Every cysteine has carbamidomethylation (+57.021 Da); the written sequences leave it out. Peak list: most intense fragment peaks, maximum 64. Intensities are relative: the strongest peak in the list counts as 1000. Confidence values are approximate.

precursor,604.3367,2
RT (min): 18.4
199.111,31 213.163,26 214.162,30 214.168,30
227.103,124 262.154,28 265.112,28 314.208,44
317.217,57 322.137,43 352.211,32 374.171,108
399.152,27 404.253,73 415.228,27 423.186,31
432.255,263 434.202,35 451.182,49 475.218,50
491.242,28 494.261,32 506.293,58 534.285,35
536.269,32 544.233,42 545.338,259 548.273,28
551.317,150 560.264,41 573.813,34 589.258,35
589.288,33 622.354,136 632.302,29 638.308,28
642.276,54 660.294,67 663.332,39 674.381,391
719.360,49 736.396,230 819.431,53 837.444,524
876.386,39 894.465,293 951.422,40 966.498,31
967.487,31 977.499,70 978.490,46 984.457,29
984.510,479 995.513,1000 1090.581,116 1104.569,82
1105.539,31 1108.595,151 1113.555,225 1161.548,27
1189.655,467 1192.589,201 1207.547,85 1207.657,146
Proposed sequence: VLTGYELGLSR (prob. 99%)
Modified residues: none; Formula: C54H90N14O17; Calculated monoisotopic mass: 1206.6608 Da; Mass error: -1.6 ppm; Intensity explained: 51%; Precursor neutral mass: 1206.659 Da; Cleavage: one end was not made by the enzyme; Residues the ladder does not order: G8-R11
Matched peaks:
199.111,31 [unassigned] 213.163,26 [unassigned] 214.162,30 [unassigned] 214.168,30 [unassigned]
227.103,124 [unassigned] 262.154,28 [unassigned] 265.112,28 [unassigned] 314.208,44 [b3]
317.217,57 [unassigned] 322.137,43 [internal TGY] 352.211,32 [unassigned] 374.171,108 [unassigned]
399.152,27 [unassigned] 404.253,73 [unassigned] 415.228,27 [y4-NH3] 423.186,31 [unassigned]
432.255,263 [y4] 434.202,35 [unassigned] 451.182,49 [internal TGYE] 475.218,50 [unassigned]
491.242,28 [unassigned] 494.261,32 [unassigned] 506.293,58 [a5] 534.285,35 [b5]
536.269,32 [unassigned] 544.233,42 [unassigned] 545.338,259 [y5] 548.273,28 [unassigned]
551.317,150 [unassigned] 560.264,41 [unassigned] 573.813,34 [unassigned] 589.258,35 [unassigned]
589.288,33 [unassigned] 622.354,136 [unassigned] 632.302,29 [unassigned] 638.308,28 [unassigned]
642.276,54 [unassigned] 660.294,67 [unassigned] 663.332,39 [b6] 674.381,391 [y6]
719.360,49 [unassigned] 736.396,230 [unassigned] 819.431,53 [y7-H2O] 837.444,524 [y7]
876.386,39 [unassigned] 894.465,293 [y8] 951.422,40 [unassigned] 966.498,31 [unassigned]
967.487,31 [unassigned] 977.499,70 [y9-H2O] 978.490,46 [y9-NH3] 984.457,29 [unassigned]
984.510,479 [unassigned] 995.513,1000 [y9] 1090.581,116 [y10-H2O] 1104.569,82 [unassigned]
1105.539,31 [unassigned] 1108.595,151 [y10] 1113.555,225 [unassigned] 1161.548,27 [unassigned]
1189.655,467 [unassigned] 1192.589,201 [unassigned] 1207.547,85 [unassigned] 1207.657,146 [precursor]

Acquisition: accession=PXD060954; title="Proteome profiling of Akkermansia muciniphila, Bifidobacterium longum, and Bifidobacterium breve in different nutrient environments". organism=Akkermansia muciniphila ATCC BAA-835. The sample: strain: ATCC BAA-835; treatment: monoculture; medium: BHI base medium; material: cell pellet; time: 24 h. Digestion protease: trypsin. Tandem mass spectra were obtained on timsTOF Pro.